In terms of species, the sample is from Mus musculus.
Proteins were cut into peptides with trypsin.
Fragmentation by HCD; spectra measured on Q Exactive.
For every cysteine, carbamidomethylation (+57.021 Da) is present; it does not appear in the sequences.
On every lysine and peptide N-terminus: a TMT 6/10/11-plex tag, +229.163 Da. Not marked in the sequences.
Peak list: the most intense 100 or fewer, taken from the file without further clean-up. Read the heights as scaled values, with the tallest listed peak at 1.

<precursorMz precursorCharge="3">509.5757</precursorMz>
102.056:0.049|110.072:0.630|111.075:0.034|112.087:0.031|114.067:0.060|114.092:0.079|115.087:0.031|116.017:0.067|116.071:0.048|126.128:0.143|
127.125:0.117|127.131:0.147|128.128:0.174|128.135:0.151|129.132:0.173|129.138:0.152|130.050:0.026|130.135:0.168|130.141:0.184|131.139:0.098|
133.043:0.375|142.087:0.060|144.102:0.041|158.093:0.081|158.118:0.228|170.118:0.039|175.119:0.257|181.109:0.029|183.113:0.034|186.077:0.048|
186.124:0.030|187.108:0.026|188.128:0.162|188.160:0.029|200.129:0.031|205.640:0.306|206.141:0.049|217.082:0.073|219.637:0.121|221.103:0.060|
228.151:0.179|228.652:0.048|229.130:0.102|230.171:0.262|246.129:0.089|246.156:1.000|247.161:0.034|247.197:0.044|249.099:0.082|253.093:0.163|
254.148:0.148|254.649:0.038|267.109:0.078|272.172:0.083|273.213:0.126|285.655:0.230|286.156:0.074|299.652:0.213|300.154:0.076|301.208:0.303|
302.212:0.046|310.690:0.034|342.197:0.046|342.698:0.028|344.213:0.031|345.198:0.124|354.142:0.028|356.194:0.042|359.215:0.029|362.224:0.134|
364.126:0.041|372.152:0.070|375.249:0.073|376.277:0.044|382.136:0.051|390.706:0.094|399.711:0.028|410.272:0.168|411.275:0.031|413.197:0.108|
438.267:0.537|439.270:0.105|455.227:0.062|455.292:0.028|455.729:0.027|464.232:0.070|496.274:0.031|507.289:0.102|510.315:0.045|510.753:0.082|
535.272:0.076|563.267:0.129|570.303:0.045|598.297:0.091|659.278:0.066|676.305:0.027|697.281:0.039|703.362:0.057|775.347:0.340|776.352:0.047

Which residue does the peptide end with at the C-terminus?
T (threonine).

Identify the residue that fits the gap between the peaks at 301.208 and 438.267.
Gap of 137.059 observed, consistent with residue mass 137.059 for histidine (H).

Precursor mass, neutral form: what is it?
A neutral mass of 1525.705 Da follows from (m/z − 1.00728) × 3.

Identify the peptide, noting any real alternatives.
AHCLSEVEHDT (99%)

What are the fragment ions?
y1-H2O 102.056
imm. H 110.072
imm. H 13C 111.075
reporter 126.128
reporter 127.125
reporter 127.131
reporter 128.128
reporter 128.135
reporter 129.132
reporter 129.138
reporter 130.135
reporter 130.141
reporter 131.139
imm. C(cam) 133.043
y2-H2O 217.082
b2²⁺ 219.637
cleaved tag 230.171
a1 273.213
b3²⁺ 299.652
b3²⁺ 13C 300.154
b1 301.208
b1 13C 302.212
y3-H2O 354.142
b4²⁺ 356.194
EHD-H2O internal 364.126
y3 372.152
EHD internal 382.136
b5-H2O²⁺ 390.706
b5²⁺ 399.711
a2 410.272
a2 13C 411.275
b2 438.267
b2 13C 439.270
b6-H2O²⁺ 455.227
b6-H2O²⁺ 13C 455.729
b6²⁺ 464.232
a3 570.303
b3 598.297